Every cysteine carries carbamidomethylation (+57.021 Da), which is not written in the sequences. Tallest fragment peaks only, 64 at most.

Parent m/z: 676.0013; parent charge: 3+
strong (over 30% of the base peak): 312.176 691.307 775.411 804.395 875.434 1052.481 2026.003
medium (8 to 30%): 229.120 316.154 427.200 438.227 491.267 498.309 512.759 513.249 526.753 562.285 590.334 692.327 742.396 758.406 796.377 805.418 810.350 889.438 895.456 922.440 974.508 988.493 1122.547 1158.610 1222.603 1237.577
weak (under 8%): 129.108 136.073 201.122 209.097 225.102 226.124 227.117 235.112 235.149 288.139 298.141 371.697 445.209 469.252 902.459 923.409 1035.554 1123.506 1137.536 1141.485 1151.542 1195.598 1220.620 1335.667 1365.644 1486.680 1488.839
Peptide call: VEIRPM(ox)M(ox)YVALTYDHR, 0.99
Modified residues: oxidation on M6 and oxidation on M7 | Monoisotopic mass: 2024.9812 Da | Mass error: +0.4 ppm | Matched intensity: 55% | Backbone bonds with an ion: 10 of 15 | Precursor neutral mass: 2024.982 Da | Order not shown by the fragments: V1-E2, I3-R4, P5-M6, T12-Y13, H15-R16
Matched peaks: {"136.073": "imm. Y", "201.122": "a2", "229.120": "b2", "312.176": "y2", "371.697": "b6++", "427.200": "y3", "438.227": "y7++", "445.209": "b7++", "498.309": "b4", "526.753": "b8++", "691.307": "y5", "742.396": "b6", "804.395": "y6", "875.434": "y7", "889.438": "b7", "974.508": "y8", "988.493": "b8-CH4SO", "1052.481": "b8", "1151.542": "b9", "1222.603": "b10", "1335.667": "b11"}

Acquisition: Origin (species): Sus scrofa domesticus. Recorded for this sample: material: spermatozoa. The proteins had been digested by trypsin. Instrument for these spectra: TripleTOF 5600.